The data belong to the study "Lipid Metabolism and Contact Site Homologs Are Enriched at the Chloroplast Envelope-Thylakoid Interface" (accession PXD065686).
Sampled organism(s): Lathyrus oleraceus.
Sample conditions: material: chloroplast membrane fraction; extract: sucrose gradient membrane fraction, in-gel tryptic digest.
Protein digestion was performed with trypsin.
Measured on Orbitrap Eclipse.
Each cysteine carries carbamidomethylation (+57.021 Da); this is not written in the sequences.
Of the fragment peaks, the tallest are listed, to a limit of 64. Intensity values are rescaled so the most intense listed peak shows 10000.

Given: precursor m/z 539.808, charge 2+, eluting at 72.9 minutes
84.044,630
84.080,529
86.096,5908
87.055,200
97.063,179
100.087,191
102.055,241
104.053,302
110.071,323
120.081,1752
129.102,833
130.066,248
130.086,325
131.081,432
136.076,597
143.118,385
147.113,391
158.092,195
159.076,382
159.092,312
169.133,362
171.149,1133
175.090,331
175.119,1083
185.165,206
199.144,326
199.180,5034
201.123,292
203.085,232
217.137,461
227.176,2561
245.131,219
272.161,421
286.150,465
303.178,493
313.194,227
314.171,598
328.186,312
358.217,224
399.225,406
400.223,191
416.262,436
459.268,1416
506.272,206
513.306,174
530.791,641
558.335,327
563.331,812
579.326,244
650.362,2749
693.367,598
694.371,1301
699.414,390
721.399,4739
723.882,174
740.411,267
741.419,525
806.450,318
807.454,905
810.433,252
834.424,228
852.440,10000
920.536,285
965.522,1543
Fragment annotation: y7 852.440, immonium L/I 86.096, a2 199.180, y6 721.399, y5 650.362, b2 227.176, immonium F 120.081, y8 965.522, y1 175.119, y4 563.331, immonium Q-NH3 84.044, y2 303.178, y2-NH3 286.150, internal-LM-CO 217.137, y3 416.262, internal-AS-CO 131.081, internal-AS 159.076, internal-MA-CO 175.090, immonium M 104.053, internal-MA 203.085, y7-H2O 834.424, b3 358.217, internal-LM 245.131, y1-NH3 158.092
Leading candidate: ILMASFIQR - 99%
PTMs: none | Chemical formula: C49H83N13O12S | Monoisotopic mass: 1077.6005 Da | Matched intensity: 70% | Bonds covered: 8 of 8 | From protein: Tyrosine/serine/threonine protein phosphatase (KIW84_041507, A0A9D4XCS0) | Taxon: Pisum sativum | Precursor neutral mass: 1077.601 Da